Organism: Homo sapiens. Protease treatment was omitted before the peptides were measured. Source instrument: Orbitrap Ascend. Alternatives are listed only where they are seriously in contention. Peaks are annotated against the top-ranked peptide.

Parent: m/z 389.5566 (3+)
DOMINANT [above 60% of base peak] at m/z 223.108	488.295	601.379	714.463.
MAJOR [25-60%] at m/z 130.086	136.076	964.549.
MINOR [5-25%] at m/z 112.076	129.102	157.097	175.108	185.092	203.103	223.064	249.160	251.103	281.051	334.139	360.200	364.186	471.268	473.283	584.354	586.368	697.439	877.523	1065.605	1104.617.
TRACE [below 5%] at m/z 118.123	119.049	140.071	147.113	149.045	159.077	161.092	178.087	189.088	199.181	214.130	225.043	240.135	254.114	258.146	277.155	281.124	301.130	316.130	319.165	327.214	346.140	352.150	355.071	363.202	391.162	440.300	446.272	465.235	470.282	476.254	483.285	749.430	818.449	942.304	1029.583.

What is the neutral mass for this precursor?
Applying (m/z − 1.00728) × 3 yields 1165.648 Da.

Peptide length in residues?
Residue count: 10.

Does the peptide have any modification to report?
No, none.

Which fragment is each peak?
- y1 +K, 147.11
- y4 +GRQ, 488.30
- y5 +I, 601.38
- y6 +L, 714.46
- y7 +Y, 877.52
- y9 +TS, 1065.61
- b2 +TT, 203.10
- y1-H2O, 129.10
- y1-NH3, 130.09
- y2-NH3, 258.15
- y4-H2O, 470.28
- y4-NH3, 471.27
- y5-NH3, 584.35
- y6-NH3, 697.44
- b2-H2O, 185.09
- a2, 175.11
- internal-TS-CO, 161.09
- internal-TS, 189.09
- internal-GR, 214.13
- internal-SY-CO, 223.11
- internal-YL-CO, 249.16
- internal-SY, 251.10
- internal-YL, 277.16
- internal-IGR, 327.21
- internal-TSY-H2O, 334.14
- internal-TSY, 352.15
- internal-SYL, 364.19
- internal-LIGR, 440.30
- internal-TSYL, 465.24
- imm Y, 136.08

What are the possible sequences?
TTSYLIGRQK (0.99)

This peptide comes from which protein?
Prolow-density lipoprotein receptor-related protein 1 (LRP1, Q07954), residues 578 to 587.

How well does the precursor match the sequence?
By calculation the m/z is 389.5558, which means an error of +2.1 ppm.

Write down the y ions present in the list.
y1, y4, y5, y6, y7 and y9.

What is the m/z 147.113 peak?
The signal at m/z 147.113 corresponds to y1, namely the last residue (K), charge 1+.